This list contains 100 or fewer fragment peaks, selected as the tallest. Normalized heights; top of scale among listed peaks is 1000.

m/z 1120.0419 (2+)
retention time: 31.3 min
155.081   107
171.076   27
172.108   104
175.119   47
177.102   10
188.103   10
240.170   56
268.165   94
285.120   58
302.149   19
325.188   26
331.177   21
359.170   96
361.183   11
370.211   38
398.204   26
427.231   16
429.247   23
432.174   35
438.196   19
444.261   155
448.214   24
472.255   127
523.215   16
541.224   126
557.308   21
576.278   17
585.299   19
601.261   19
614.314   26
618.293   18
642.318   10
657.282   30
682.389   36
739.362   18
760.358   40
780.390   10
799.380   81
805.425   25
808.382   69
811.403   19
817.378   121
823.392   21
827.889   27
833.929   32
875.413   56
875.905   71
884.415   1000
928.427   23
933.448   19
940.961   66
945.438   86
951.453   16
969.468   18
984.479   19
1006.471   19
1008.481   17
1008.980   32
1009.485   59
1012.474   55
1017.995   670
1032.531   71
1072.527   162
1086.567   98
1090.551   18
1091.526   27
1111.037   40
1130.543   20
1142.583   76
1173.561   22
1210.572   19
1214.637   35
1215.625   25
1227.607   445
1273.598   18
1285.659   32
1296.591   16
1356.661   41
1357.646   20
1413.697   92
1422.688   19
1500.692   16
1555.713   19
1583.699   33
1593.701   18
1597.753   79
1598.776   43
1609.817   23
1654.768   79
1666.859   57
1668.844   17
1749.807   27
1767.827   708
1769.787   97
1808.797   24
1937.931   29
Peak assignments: 175.12 -> y1 +R | 361.18 -> y3 +GE | 448.21 -> y4 +S | 576.28 -> y6 +GA | 760.36 -> y8 +PS | 817.38 -> y9 +G | 945.44 -> y10 +Q | 1130.54 -> y12 +GK | 1227.61 -> y13 +P | 614.31 -> y13²⁺ | 1356.66 -> y14 +E | 1500.69 -> y16 +SG | 1597.75 -> y17 +P | 799.38 -> y17²⁺ | 1654.77 -> y18 +G | 827.89 -> y18²⁺ | 1767.83 -> y19 +P[Oxidation] | 884.42 -> y19²⁺ | 940.96 -> y20²⁺ +L | 1937.93 -> y21 +G | 969.47 -> y21²⁺ | 1018.00 -> y22²⁺ +P | 1091.53 -> y23²⁺ +F | 302.15 -> b3 +GFP | 359.17 -> b4 +G | 472.26 -> b5 +L | 585.30 -> b6 +P[Oxidation] | 642.32 -> b7 +G | 1012.47 -> b11 | 1422.69 -> b15 | 1210.57 -> y13-NH3 | 1749.81 -> y19-H2O | 875.41 -> y19-H2O²⁺ | 875.91 -> y19-NH3²⁺ | 1008.98 -> y22-H2O²⁺ | 1009.49 -> y22-NH3²⁺ | 823.39 -> b18-H2O²⁺ | 177.10 -> a2 | 331.18 -> a4 | 444.26 -> a5 | 557.31 -> a6 | 984.48 -> a11 | 1111.04 -> parent-H2O²⁺ | 155.08 -> internal PG | 171.08 -> internal P[Oxidation]G | 268.17 -> internal PGL | 541.22 -> internal P[Oxidation]GPSGE
First choice: GFPGLP[Oxidation]GPSGEPGKQGPSGASGER [0.90]
Chemical formula: C95H147N29O34
Calculated mass: 2238.0665 Da
Intensity explained: 73%
Bonds covered: 18 of 23
Protein: Collagen alpha-1(I) chain (COL1A1, P02452)
Location: 971-994
Organism: Homo sapiens
Precursor neutral mass: 2238.069 Da
Order not shown by the fragments: S9-G10, G13-K14, P17-S18, G19-A20, G22-E23

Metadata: This sample is of Homo sapiens origin. The sample: material: dermis (de-epithelialized skin); extract: 4 M guanidine hydrochloride (integral ECM fraction). Protease used: trypsin. Which instrument? Q Exactive.